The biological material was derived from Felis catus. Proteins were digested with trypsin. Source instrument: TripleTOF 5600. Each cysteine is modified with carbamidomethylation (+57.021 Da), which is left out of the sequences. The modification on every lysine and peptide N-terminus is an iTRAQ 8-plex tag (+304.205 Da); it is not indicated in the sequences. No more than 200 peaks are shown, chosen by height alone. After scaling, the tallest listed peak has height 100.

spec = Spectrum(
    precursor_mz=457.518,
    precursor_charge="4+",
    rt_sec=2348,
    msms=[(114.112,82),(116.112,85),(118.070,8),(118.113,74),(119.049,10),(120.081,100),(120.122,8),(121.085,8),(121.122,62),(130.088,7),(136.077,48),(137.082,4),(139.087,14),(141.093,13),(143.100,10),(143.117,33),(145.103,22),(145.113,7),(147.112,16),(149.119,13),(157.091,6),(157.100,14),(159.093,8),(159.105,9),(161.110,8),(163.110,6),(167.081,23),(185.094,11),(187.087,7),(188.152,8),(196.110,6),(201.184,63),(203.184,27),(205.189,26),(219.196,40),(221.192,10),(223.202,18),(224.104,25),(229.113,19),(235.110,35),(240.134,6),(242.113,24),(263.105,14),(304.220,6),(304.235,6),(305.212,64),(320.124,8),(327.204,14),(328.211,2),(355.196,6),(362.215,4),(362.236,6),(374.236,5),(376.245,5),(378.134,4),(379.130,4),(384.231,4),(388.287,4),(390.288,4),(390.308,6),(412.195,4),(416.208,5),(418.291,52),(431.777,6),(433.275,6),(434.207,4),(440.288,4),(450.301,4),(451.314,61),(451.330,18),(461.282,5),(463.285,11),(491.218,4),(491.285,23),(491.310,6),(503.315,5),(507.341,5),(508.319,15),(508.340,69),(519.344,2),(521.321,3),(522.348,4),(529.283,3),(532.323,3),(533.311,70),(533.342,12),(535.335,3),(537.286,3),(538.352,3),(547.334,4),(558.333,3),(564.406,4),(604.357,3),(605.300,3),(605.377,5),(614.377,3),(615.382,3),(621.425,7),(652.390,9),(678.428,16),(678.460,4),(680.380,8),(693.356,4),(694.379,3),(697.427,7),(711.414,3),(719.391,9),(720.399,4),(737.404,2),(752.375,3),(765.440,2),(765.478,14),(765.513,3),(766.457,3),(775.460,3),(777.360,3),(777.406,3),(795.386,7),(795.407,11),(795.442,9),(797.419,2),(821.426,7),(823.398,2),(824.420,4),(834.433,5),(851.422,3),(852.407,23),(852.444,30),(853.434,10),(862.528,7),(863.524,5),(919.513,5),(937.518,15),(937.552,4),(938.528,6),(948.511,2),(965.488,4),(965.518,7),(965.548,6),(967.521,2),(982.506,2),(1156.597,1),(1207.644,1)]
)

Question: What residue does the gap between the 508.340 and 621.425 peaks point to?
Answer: The match is leucine or isoleucine (L/I): gap 113.085, residue mass 113.084.

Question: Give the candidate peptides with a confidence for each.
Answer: LDFDGLPSGIGK (0.90)

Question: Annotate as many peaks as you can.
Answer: 451.314 -> y1 +K | 508.340 -> y2 +G | 621.425 -> y3 +I | 765.478 -> y5 +SG | 862.528 -> y6 +P | 418.291 -> b1 +L | 533.311 -> b2 +D | 680.380 -> b3 +F | 795.407 -> b4 +D | 852.444 -> b5 +G | 965.518 -> b6 +L | 491.310 -> y2-NH3 | 374.236 -> y5-H2O++ | 777.406 -> b4-H2O | 834.433 -> b5-H2O | 390.308 -> a1 | 652.390 -> a3 | 224.104 -> PSG-H2O internal | 242.113 -> PSG internal | 320.124 -> FDG internal | 355.196 -> GLPS internal | 305.212 -> tag ion | 114.112 -> reporter ion | 116.112 -> reporter ion | 118.113 -> reporter ion | 120.122 -> reporter ion | 121.122 -> reporter ion | 863.524 -> y6 13C

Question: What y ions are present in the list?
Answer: y1, y2, y3, y5 and y6.